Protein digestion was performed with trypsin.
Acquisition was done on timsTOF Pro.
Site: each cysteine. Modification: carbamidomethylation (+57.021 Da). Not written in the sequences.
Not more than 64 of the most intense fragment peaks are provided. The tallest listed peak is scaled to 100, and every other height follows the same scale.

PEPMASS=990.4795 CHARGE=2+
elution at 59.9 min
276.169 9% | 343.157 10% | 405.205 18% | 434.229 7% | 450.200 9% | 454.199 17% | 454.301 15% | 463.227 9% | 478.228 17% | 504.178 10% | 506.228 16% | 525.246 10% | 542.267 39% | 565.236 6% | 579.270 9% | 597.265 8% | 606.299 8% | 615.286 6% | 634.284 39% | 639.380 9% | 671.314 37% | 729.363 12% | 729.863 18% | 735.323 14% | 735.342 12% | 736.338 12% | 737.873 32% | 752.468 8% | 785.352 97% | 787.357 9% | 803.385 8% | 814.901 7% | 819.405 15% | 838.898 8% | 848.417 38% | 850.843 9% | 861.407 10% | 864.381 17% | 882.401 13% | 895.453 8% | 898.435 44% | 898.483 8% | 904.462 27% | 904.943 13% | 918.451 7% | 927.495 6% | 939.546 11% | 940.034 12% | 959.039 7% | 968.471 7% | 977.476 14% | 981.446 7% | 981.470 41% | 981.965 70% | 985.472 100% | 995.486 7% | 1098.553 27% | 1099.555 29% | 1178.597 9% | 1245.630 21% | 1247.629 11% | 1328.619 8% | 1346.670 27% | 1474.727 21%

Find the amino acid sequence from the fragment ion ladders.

The precursor ion at m/z 990.4795 carries charge 2+, so its neutral mass is 1978.944 Da.

The y ions, taken from the C-terminus, build up from water plus a proton (19.018):
y2 276.169: +257.151 = perhaps E + K, or R + T (order unknown)
y3 405.205: +129.036 = E
y4 542.267: +137.062 = H
y5 671.314: +129.047 = E
y6 785.352: +114.038 = N
y7 898.435: +113.083 = L/I
y8 985.472: +87.037 = S
y9 1098.553: +113.081 = L/I
y10 1245.630: +147.077 = F
y11 1346.670: +101.040 = T
y12 1474.727: +128.057 = Q
Difference between MH+ and the last y ion: 505.22 = a gap of unknown composition

b series, read from the N-terminus, beginning at a proton (1.007):
b ion 343.157: +342.150 = a gap of unknown composition
b ion 506.228: +163.071 = Y
b ion 634.284: +128.056 = Q
b ion 735.323: +101.039 = T
b ion 882.401: +147.078 = F
b ion 995.486: +113.085 = L/I

From these steps alone: <342.150>YQTFLSLNEHE<257.151>. Read L as L or I.

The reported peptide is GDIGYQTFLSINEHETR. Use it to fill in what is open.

342.150 Da is GDIG, whose residues add up to 342.154.
257.151 Da is TR, whose residues add up to 257.149.
Calculated mass 1978.938 Da; observed 1978.944 Da.

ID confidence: confident, 99%
Interpreted peaks: 985.472 -> y8 | 785.352 -> y6 | 981.965 -> precursor-NH3^2+ | 898.435 -> y7 | 981.470 -> precursor-H2O^2+ | 634.284 -> b6 | 542.267 -> y4 | 671.314 -> y5 | 737.873 -> y12^2+ | 1099.555 -> y9 iso1 | 904.462 -> y15^2+ | 1346.670 -> y11 | 1098.553 -> y9 | 1474.727 -> y12 | 1245.630 -> y10 | 405.205 -> y3 | 729.863 -> y12-NH3^2+ iso1 | 478.228 -> a5 | 864.381 -> b8-H2O | 506.228 -> b5 | 819.405 -> y13^2+ | 977.476 -> b9-H2O | 735.323 -> b7 | 882.401 -> b8 | 729.363 -> y12-NH3^2+ | 525.246 -> y4-NH3 | 343.157 -> b4 | 450.200 -> int(GYQT) | 276.169 -> y2 | 838.898 -> y14-H2O^2+ | 895.453 -> y15-H2O^2+ | 995.486 -> b9